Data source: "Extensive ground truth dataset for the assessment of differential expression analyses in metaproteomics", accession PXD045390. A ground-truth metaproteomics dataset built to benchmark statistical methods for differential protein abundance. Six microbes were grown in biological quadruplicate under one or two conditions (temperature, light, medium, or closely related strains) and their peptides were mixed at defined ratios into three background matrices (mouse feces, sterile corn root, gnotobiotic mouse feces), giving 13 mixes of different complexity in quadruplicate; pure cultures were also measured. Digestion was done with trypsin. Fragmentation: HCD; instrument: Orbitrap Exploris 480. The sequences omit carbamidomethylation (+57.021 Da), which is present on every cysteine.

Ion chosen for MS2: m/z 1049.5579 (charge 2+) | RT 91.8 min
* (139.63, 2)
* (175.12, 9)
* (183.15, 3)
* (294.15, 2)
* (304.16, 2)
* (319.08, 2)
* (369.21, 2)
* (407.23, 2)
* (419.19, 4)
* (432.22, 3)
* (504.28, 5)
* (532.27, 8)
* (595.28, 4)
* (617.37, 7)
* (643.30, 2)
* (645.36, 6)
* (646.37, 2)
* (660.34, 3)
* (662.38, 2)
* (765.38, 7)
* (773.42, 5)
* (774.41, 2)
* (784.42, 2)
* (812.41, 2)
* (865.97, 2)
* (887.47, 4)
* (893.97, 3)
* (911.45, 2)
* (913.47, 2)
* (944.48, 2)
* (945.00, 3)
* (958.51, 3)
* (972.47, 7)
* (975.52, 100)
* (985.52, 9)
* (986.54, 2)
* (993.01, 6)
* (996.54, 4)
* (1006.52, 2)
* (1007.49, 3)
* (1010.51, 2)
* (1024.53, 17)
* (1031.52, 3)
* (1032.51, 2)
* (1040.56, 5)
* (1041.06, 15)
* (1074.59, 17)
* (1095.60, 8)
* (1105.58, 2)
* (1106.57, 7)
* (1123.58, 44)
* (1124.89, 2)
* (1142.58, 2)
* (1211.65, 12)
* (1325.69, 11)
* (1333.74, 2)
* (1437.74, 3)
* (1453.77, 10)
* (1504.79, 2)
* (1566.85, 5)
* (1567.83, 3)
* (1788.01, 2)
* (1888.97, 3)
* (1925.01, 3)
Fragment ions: 175.12 y1, 304.16 y2, 432.22 y3, 595.28 y4, 765.38 y6, 975.52 y8, 1074.59 y9, 1211.65 y10, 1325.69 y11, 1453.77 y12, 1566.85 y13, 893.97 y15++, 944.48 y16++, 993.01 y17++, 369.21 b4, 532.27 b5, 645.36 b6, 773.42 b7, 887.47 b8, 1024.53 b9, 1123.58 b10, 1333.74 b12, 958.51 y8-NH3, 1006.52 b9-H2O, 1007.49 b9-NH3, 1105.58 b10-H2O, 1106.57 b10-NH3, 183.15 a2, 504.28 a5, 1095.60 a10, 1040.56 parent-H2O++, 1041.06 parent-NH3++, 419.19 int(PTGY), 660.34 int(PTGYIQ)
Suggested sequence: LPTGYIQNHVPLGLYQER, near certain
Elemental formula: C96H148N26O27 | Calculated mass: 2097.1007 Da | Mass error: +0.2 ppm | Explained intensity: 80% | Cleavages seen: 15 of 17 | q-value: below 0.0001 | Order not shown by the fragments: P11-L12, G13-L14